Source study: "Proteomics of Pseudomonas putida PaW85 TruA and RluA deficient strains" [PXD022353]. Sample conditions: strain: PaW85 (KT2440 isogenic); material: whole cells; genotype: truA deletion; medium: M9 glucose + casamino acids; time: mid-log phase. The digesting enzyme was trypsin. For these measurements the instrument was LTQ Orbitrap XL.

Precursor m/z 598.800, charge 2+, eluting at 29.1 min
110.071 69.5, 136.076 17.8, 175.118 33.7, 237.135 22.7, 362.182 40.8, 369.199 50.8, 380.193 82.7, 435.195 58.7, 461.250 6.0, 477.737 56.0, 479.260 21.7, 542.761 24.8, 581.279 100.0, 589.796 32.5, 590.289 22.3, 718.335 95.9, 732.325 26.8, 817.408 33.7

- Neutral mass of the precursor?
  Neutral mass = 2 × (m/z − 1.00728) = 1195.585 Da.

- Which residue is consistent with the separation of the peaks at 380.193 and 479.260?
  The spacing of 99.067 matches valine (V), whose residue mass is 99.068.

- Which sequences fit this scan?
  {"EIHVHPDGHR": "high"}

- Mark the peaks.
  y_5 = 581.279; y_6 = 718.335; b_3 = 380.193; immonium H = 110.071; y_8^2+ = 477.737; y_3 = 369.199; b_3-H2O = 362.182; y_7 = 817.408; y_1 = 175.118; prec-H2O^2+ = 589.796; internal-HV = 237.135; prec-NH3^2+ = 590.289; b_4 = 479.260; b_4-H2O = 461.250

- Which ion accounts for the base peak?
  Ion y_5 is the peak at m/z 581.279: the last 5 residues (PDGHR), charge 1+.

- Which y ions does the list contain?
  y1, y3, y5, y6, y7 and y8.

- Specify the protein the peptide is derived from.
  DNA (cytosine-5-)-methyltransferase (PP_3989, Q88FU3), residues 288 to 297.